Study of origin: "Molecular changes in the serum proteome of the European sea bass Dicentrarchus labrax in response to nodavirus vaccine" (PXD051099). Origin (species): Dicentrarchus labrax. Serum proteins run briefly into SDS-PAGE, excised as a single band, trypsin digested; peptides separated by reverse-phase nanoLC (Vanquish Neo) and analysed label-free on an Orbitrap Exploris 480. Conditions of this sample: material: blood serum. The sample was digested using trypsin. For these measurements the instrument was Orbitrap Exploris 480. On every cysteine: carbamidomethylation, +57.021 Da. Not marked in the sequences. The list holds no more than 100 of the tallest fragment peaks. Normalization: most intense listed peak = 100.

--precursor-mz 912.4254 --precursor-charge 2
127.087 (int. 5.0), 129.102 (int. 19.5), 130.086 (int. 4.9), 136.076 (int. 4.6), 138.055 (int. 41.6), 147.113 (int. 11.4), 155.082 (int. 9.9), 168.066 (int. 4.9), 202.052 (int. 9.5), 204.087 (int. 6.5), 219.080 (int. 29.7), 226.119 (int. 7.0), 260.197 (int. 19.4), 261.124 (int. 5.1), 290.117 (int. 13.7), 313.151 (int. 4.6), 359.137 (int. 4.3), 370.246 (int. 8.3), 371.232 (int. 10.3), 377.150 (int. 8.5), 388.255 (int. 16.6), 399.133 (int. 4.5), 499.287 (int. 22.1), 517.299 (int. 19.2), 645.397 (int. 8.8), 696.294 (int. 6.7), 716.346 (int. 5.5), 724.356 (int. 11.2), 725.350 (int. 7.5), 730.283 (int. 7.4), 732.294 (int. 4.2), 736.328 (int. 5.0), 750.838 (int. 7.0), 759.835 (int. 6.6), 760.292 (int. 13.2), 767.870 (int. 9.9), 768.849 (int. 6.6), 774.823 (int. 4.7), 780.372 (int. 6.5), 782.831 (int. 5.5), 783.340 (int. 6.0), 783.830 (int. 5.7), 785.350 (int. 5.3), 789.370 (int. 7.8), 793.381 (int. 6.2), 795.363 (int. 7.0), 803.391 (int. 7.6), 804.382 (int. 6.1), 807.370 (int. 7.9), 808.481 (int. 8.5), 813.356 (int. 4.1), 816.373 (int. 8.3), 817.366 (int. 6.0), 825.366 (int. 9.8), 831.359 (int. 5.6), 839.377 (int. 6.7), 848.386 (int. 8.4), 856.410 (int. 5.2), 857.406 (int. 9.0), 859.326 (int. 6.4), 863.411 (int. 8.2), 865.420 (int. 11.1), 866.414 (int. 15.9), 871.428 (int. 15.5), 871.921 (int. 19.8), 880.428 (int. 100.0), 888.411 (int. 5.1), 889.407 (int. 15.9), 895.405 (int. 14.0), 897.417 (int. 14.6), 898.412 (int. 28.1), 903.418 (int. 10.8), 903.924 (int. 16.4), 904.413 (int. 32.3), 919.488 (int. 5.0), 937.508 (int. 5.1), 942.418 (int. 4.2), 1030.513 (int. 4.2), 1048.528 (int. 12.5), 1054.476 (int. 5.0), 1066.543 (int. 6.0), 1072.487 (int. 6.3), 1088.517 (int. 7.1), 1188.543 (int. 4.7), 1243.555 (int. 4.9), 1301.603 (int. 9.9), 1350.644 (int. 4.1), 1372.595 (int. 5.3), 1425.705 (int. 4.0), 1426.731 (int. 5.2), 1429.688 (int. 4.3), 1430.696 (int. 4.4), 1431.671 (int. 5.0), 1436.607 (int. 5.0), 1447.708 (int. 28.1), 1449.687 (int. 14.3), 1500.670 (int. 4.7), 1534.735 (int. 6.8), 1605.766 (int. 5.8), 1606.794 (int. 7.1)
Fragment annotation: 147.113 y1 +K, 260.197 y2 +L, 388.255 y3 +Q, 517.299 y4 +E, 645.397 y5 +K, 937.508 y7 +EY, 1088.517 y8 +E(+21.98), 1350.644 y10 +YV, 1447.708 y11 +P, 724.356 y11++, 1534.735 y12 +S, 767.870 y12++, 1605.766 y13 +A, 803.391 y13++, 219.080 b2 +AM(+15.99), 290.117 b3 +A, 377.150 b4 +S, 736.328 b7 +PYV, 1436.607 b12, 782.831 b13++ +Q, 839.377 b14++ +L, 129.102 y1-H2O, 130.086 y1-NH3, 370.246 y3-H2O, 371.232 y3-NH3, 499.287 y4-H2O, 919.488 y7-H2O, 1429.688 y11-H2O, 1430.696 y11-NH3, 155.082 b2-CH4SO, 226.119 b3-CH4SO, 313.151 b4-CH4SO, 359.137 b4-H2O, 1243.555 b11-CH4SO, 1372.595 b12-CH4SO, 880.428 precursor-CH4SO++, 903.418 precursor-H2O++, 903.924 precursor-NH3++, 136.076 Y immonium
Leading candidate: AM(+15.99)ASPYVEEYKEQLK and a sodium ion in place of a proton (+21.982 Da), position not fixed by the fragments
Chance of being right: 90%
Runners-up: n/a
From protein: Apolipoprotein A-I (LOC127362115, A0A8P4GDQ8); Location: 203-217; Precursor neutral mass: 1822.836 Da